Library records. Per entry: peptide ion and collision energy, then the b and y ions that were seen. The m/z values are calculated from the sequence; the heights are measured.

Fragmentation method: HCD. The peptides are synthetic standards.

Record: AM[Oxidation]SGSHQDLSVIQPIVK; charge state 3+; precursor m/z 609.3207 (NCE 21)
147.1128 (128) y1
219.0798 (246) b2
246.1812 (40) y2
306.1118 (38) b3
349.2340 (194) y6^2
358.1451 (54) b7^2
398.7682 (125) y7^2
415.6585 (175) b8^2
442.2842 (80) y8^2
456.3181 (362) y4
472.2005 (410) b9^2
515.7166 (342) b10^2
565.2507 (300) b11^2
584.3766 (325) y5
620.3690 (30) y11^2
621.7928 (127) b12^2
685.8221 (112) b13^2
697.4607 (821) y6
760.9252 (125) y14^2
790.8905 (54) b15^2
796.5291 (294) y7
804.4412 (999) y15^2
830.3098 (86) b8
840.4247 (50) b16^2
883.5612 (393) y8
943.3938 (107) b9
996.6452 (27) y9
1030.4258 (136) b10
1129.4943 (84) b11

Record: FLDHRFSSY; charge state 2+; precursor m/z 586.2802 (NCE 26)
182.0812 (320) y1
261.1598 (231) b2
269.1132 (202) y2
376.1867 (220) b3
398.6905 (215) y6^2
408.7112 (51) b6^2
452.2272 (234) b7^2
456.2039 (431) y7^2
495.7432 (329) b8^2
512.7460 (414) y8^2
513.2456 (160) b4
659.3148 (126) y5
796.3737 (542) y6
903.4471 (90) b7
911.4006 (999) y7
1024.4846 (122) y8

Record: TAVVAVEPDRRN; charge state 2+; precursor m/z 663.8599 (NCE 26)
173.0921 (154) b2
272.1605 (280) b3
371.2289 (203) b4
442.2660 (370) b5
445.2630 (999) y3
528.2833 (126) y9^2
541.3344 (258) b6
597.8331 (489) b11^2
657.3427 (297) y5
670.3770 (441) b7
882.4567 (261) b9
956.4908 (90) y8
1038.5579 (127) b10

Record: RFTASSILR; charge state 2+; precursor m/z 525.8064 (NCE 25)
175.1190 (999) y1
288.2030 (42) y2
405.2245 (46) b3
438.7505 (75) b8^2
575.3511 (40) y5
646.3882 (92) y6
650.3256 (124) b6
747.4359 (135) y7
763.4097 (530) b7
876.4938 (798) b8
894.5043 (539) y8

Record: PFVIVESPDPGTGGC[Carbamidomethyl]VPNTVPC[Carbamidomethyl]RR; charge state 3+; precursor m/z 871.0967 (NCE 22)
175.1190 (8) y1
245.1284 (502) b2
246.1290 (54) y3^2
294.6554 (41) y4^2
344.1969 (781) b3
457.2809 (537) b4
500.2613 (49) y8^2
556.3494 (360) b5
685.3920 (235) b6
686.8323 (20) y12^2
737.3561 (11) y13^2
772.4240 (256) b7
814.3932 (999) y15^2
871.9067 (337) y16^2
920.4330 (849) y17^2
963.9491 (595) y18^2
984.5037 (110) b9
1028.4703 (755) y19^2
1078.0046 (664) y20^2
1134.5466 (430) y21^2
1184.0808 (282) y22^2
1257.6150 (14) y23^2
1258.6144 (22) y10

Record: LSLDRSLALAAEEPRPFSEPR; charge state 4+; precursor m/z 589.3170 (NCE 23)
201.1234 (167) b2
272.1717 (134) y2
336.6874 (13) b6^2
393.2294 (54) b7^2
415.2070 (5) y10^3
428.7480 (192) b8^2
438.8861 (45) y11^3
462.5651 (114) y12^3
485.2900 (215) b9^2
488.2463 (4) y4
493.2643 (304) y8^2
500.2598 (164) y13^3
520.8086 (209) b10^2
523.9388 (28) y14^3
556.3271 (77) b11^2
557.7856 (158) y9^2
620.8484 (39) b12^2
622.3069 (484) y10^2
642.6779 (17) y17^3
657.8255 (874) y11^2
672.3675 (33) b6
681.0202 (108) y18^3
685.3698 (36) b13^2
693.3441 (999) y12^2
718.7149 (549) y19^3
732.3675 (7) y6
747.7256 (464) y20^3
749.8860 (272) y13^2
785.4046 (183) y14^2
856.4887 (328) b8
969.5728 (99) b9
1040.6099 (35) b10
1111.6470 (8) b11